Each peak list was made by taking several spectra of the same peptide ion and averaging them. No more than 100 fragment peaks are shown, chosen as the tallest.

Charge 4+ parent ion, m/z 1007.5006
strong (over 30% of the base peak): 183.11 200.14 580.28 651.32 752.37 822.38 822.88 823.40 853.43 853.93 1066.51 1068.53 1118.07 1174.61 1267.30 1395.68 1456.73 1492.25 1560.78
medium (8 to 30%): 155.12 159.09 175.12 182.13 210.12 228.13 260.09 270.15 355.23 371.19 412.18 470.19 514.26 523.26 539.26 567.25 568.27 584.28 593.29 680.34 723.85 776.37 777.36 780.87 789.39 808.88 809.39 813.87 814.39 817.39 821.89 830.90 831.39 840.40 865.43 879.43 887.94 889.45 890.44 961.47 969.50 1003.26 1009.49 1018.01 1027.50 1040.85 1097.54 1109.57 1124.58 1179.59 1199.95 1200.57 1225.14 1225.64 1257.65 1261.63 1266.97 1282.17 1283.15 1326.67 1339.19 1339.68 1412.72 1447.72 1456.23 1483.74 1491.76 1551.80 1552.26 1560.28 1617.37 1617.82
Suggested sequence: QVSDGVAHIHASFN(deam)NTIVTITDRQGNALGWATAGGSGFR (confidence 0.65); alternatively QVSDGVAHIHASFNN(deam)TIVTITDRQGNALGWATAGGSGFR (confidence 0.30)
Localization is not certain.
Peaks accounted for, assuming the first:
| m/z | ion |
|---|---|
| 159.09 | imm. W |
| 175.12 | y1 |
| 200.14 | a2 |
| 210.12 | b2-H2O |
| 228.13 | b2 |
| 260.09 | int. SDG |
| 412.18 | b4-H2O |
| 470.19 | b5-NH3 |
| 514.26 | b10-NH3++ |
| 523.26 | y5 |
| 568.27 | b6-H2O |
| 580.28 | y6 |
| 593.29 | b12-NH3++ |
| 651.32 | y7 |
| 723.85 | b14-H2O++ |
| 752.37 | y8 |
| 776.37 | b8-H2O |
| 780.87 | b15-H2O++ |
| 823.40 | y9 |
| 831.39 | b16-H2O++ |
| 840.40 | b16++ |
| 853.43 | y17++ |
| 853.93 | y17++ isotope |
| 887.94 | b17-H2O++ |
| 889.45 | b9-H2O |
| 890.44 | b9-NH3 |
| 961.47 | y19++ |
| 1009.49 | y10 |
| 1018.01 | y20++ |
| 1027.50 | b10-NH3 |
| 1040.85 | y30+++ |
| 1066.51 | y11 |
| 1068.53 | y21++ |
| 1109.57 | y22-NH3++ |
| 1118.07 | y22++ |
| 1174.61 | y23++ |
| 1179.59 | y12 |
| 1199.95 | y35+++ |
| 1225.14 | y24++ |
| 1225.64 | y24++ isotope |
| 1267.30 | y37+++ |
| 1339.68 | y26++ |
| 1456.73 | y28++ |
| 1492.25 | y29++ |
| 1552.26 | y30-NH3++ |
| 1560.78 | y30++ |

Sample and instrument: The sample analysed here came from Escherichia coli. The experiment used HCD for fragmentation.